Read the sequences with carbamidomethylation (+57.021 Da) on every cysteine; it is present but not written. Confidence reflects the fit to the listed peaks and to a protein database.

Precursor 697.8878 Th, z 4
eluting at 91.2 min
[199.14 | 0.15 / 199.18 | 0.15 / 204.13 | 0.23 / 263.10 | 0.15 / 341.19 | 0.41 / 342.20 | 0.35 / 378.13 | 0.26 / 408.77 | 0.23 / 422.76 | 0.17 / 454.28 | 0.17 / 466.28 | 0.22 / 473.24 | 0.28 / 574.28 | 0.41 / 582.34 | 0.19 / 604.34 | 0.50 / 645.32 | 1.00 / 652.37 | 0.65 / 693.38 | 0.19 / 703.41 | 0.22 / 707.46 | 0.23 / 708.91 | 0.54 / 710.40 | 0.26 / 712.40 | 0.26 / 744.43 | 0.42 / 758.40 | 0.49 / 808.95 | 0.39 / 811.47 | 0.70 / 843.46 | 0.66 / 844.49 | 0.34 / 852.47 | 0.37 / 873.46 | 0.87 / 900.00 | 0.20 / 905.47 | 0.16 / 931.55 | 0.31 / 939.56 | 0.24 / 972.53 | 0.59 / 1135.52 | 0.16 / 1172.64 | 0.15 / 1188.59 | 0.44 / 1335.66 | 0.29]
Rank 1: LQVRPLHSPFGALAESIVYQQLHGK
Certainty: 0.99
Molecular formula: C128H202N36O34
Theoretical neutral mass: 2787.5184 Da
Backbone bonds with an ion: 15 of 24
Organism: Myxococcus xanthus
Residues the ladder does not order: L1-L6, P9-A12, G24-K25
Fragment ions: 204.13 is y(2); 341.19 is y(3); 454.28 is y(4); 582.34 is y(5); 710.40 is y(6); 873.46 is y(7); 972.53 is y(8); 1172.64 is y(10); 707.46 is b(6); 422.76 is b(7)^2; 931.55 is b(8); 466.28 is b(8)^2; 652.37 is b(12)^2; 708.91 is b(13)^2; 744.43 is b(14)^2; 808.95 is b(15)^2; 852.47 is b(16)^2; 843.46 is b(16)-H2O^2; 900.00 is b(17)-H2O^2
Probable second peptide in the scan: KGLLDAGGVFDDFIATGGPDK (3+), giving 473.24 is y(5); 574.28 is y(6); 645.32 is y(7); 712.40 is b(8); 758.40 is y(8); 811.47 is b(9); 905.47 is y(9); 1135.52 is y(11); 1188.59 is b(12); 1335.66 is b(13)

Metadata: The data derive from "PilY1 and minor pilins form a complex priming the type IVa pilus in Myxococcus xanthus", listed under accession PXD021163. The sample was obtained from Myxococcus xanthus DK 1622. The study asks how PilY1 and four minor pilins contribute to type IVa pilus extension in Myxococcus xanthus. Label-free proteomics was used on whole-cell extracts of cells grown on CTT agar and on pull-downs of tagged PilY1.3 or PilW3 against tagged GFP controls, to find interaction partners within the pilus machine. Sample details: strain: DK1622 derivative. The peptides come from proteins digested with trypsin. MS used: Q Exactive.